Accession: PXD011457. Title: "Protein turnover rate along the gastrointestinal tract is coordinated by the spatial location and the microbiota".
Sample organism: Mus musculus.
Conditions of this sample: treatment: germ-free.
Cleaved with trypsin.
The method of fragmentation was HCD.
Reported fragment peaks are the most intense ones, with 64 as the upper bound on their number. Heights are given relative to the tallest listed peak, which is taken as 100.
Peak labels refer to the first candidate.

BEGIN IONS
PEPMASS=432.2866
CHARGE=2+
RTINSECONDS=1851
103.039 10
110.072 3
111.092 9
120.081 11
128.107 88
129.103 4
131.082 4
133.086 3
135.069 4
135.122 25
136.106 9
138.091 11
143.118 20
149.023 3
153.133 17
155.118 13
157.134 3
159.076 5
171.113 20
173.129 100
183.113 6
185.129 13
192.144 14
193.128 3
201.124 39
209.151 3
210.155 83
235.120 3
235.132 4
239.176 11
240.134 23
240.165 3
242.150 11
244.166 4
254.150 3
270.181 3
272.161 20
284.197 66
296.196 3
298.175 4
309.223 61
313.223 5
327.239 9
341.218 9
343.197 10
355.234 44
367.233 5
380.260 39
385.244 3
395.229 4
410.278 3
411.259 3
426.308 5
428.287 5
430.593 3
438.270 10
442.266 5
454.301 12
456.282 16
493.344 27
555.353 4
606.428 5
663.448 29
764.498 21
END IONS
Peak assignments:
153.133	y1
210.155	y2
309.223	y3
380.260	y4
493.344	y5
606.428	y6
663.448	y7
764.498	y8
201.124	b2
555.353	b6
135.122	y1-H2O
136.106	y1-NH3
192.144	y2-H2O
193.128	y2-NH3
183.113	b2-H2O
240.134	b3-H2O
173.129	a2
131.082	int(TG-CO)
143.118	int(GI-CO)
157.134	int(LA-CO)
159.076	int(TG)
171.113	int(GI)
185.129	int(LA)
254.150	int(TGI-H2O)
272.161	int(TGI)
284.197	int(GIL)
341.218	int(LAVG)
355.234	int(GILA)
385.244	int(TGIL)
Peptide: VTGILAVGK(+6.02) (prob. 99%)
Elemental formula: C33[13C]6H72N10O11 | Theoretical neutral mass: 862.5583 Da | Error: +0.4 ppm | Bond coverage: 8 of 8 | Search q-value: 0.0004 | Organism: Mus musculus